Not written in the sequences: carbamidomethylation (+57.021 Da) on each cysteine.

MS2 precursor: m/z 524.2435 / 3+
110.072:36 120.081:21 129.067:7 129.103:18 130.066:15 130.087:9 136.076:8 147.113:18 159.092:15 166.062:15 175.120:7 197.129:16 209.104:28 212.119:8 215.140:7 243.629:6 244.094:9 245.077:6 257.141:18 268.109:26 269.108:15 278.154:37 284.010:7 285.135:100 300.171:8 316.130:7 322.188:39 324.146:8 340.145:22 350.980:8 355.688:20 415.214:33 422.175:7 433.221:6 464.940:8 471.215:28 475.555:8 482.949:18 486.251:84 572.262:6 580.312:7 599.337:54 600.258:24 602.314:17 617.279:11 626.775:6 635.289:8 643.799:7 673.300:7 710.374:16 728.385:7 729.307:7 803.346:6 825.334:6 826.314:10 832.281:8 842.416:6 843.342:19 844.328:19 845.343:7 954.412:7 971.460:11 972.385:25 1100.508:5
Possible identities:
  FHWEQDQ(deam)IAHMK: 55%
  FHWEQ(deam)DQIAHMK: 40%
Labelled peaks under the best match:
imm. H 110.072
imm. F 120.081
y1-H2O 129.103
y1-NH3 130.087
y1 147.113
imm. W 159.092
AH internal 209.104
y4^2 243.629
QD internal 244.094
DQ(deam) internal 245.077
a2 257.141
HM internal 269.108
y2 278.154
b2 285.135
y5^2 300.171
WE internal 316.130
IAH internal 322.188
HW internal 324.146
AHM internal 340.145
y3 415.214
b6^2 422.175
b3 471.215
y4 486.251
a4 572.262
y5 599.337
b4 600.258
y10-NH3^2 635.289
y10^2 643.799
y6 728.385
b6-H2O 825.334
b6-NH3 826.314
b6 843.342
y8 971.460
b7 972.385
y9 1100.508

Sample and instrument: Sample source (organism): Homo sapiens. Digestion of the proteins employed trypsin. How were the ions fragmented? By HCD.